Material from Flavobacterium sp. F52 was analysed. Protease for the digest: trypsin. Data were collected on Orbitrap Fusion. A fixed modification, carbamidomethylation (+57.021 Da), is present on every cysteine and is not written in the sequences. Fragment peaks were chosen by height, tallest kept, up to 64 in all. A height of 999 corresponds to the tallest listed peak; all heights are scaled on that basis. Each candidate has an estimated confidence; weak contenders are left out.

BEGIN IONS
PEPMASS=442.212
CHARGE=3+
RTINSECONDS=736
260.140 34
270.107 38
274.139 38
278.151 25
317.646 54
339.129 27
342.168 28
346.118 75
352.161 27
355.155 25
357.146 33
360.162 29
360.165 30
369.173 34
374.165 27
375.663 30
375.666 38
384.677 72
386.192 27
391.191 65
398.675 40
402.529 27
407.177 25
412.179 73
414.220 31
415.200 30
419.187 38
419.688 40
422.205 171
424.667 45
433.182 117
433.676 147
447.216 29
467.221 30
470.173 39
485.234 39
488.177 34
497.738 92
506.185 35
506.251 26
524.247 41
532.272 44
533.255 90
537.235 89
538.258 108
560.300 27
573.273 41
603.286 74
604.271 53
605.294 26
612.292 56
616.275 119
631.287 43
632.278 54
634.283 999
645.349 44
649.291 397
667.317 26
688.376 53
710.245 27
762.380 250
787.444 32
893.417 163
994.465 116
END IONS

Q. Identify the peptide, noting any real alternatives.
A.
* TGTATMKPDGSMK	99%

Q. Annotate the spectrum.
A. 260.14 [y2-H2O+]; 270.11 [internal-PDG]; 274.14 [internal-TAT]; 278.15 [y2+]; 317.65 [y6++]; 386.19 [b8-NH3++]; 422.21 [y4+]; 447.22 [y8++]; 488.18 [internal-PDGSM]; 497.74 [y9++]; 524.25 [b11++]; 533.26 [y10++]; 537.24 [y5+]; 603.29 [y12-H2O++]; 612.29 [y12++]; 616.28 [y6-H2O+]; 634.28 [y6+]; 762.38 [y7+]; 893.42 [y8+]; 994.47 [y9+]

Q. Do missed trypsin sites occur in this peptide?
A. There are none.

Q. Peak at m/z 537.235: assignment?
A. m/z 537.235: y5+, the last 5 residues (DGSMK), charge 1+.

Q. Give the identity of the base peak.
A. That's y6+ at m/z 634.283, in other words the last 6 residues (PDGSMK), charge 1+.

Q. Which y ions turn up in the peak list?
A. y2, y4, y5, y6, y7, y8, y9, y10 and y12.